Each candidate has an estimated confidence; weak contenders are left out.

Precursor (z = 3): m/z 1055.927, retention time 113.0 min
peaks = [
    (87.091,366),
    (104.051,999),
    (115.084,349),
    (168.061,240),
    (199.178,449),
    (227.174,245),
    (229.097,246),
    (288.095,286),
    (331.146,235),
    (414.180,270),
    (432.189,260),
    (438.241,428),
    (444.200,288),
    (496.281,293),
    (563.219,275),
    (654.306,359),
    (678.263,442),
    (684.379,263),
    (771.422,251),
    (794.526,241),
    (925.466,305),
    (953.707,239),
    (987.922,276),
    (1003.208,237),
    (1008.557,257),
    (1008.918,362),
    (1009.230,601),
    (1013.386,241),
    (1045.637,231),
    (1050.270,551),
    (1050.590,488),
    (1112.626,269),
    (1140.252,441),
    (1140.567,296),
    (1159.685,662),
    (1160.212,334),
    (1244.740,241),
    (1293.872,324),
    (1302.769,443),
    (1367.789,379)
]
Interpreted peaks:
  438.241 y_4
  1045.637 y_20^2+
  1159.685 y_22^2+
  1244.740 y_24^2+
  1367.789 y_26^2+
  1008.557 y_29^3+
  331.146 b_4
  432.189 b_5
  563.219 b_6
  678.263 b_7
  414.180 b_5-18
  115.084 a_2
  104.051 Imm-M
Best match: AAMGTMDGIIDTVSAVHPLLPLIGLLKPHGK
Confidence: 0.60
Measured neutral mass: 3164.759 Da

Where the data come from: Sample origin: Morus alba. Conditions of this sample: material: suspension culture cells; extract: total protein, phenol extraction, tryptic digest; time: 72 h. The digesting enzyme was trypsin. Measured on 6550 iFunnel Q-TOF LC/MS (CID).